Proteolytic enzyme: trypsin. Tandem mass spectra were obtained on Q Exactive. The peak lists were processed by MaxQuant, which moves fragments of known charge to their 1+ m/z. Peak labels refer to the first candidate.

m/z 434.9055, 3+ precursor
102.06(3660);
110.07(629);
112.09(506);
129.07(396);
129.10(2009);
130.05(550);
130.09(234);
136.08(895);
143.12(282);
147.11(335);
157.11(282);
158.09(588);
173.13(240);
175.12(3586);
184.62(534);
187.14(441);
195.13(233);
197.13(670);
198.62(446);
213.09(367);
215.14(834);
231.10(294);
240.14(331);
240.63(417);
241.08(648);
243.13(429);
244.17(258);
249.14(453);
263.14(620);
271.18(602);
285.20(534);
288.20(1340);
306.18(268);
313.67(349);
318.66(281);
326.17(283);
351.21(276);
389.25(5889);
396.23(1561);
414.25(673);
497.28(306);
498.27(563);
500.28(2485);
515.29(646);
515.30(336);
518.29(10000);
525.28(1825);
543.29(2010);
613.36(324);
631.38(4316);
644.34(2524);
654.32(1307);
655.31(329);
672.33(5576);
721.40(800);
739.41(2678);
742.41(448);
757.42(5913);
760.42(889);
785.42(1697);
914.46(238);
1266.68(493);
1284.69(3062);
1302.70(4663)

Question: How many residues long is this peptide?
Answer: It has 10 residues.

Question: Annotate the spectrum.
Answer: 102.06 = immonium E, 112.09 = immonium R-NH3, 157.11 = y1-H2O, 158.09 = y1-NH3, 175.12 = y1, 187.14 = int TL-CO, 195.13 = y3++, 197.13 = int TL-H2O, 198.62 = b3-H2O++, 213.09 = int ET-H2O, 215.14 = int TL, 231.10 = int ET, 243.13 = int EL, 263.14 = b4-H2O++, 271.18 = y2-NH3, 285.20 = b2, 288.20 = y2, 389.25 = y3, 396.23 = b3-H2O, 414.25 = b3, 500.28 = y4-H2O, 515.29 = a4, 518.29 = y4, 525.28 = b4-H2O, 543.29 = b4, 613.36 = y5-H2O, 631.38 = y5, 644.34 = a5, 654.32 = b5-H2O, 655.31 = b5-NH3, 672.33 = b5, 742.41 = y6-H2O, 757.42 = a6, 760.42 = y6, 785.42 = b6, 914.46 = b7, 1302.70 = prec

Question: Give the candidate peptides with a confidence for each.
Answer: RKEEELETLR
ID confidence: firm, 99%
Alternative assignments: none close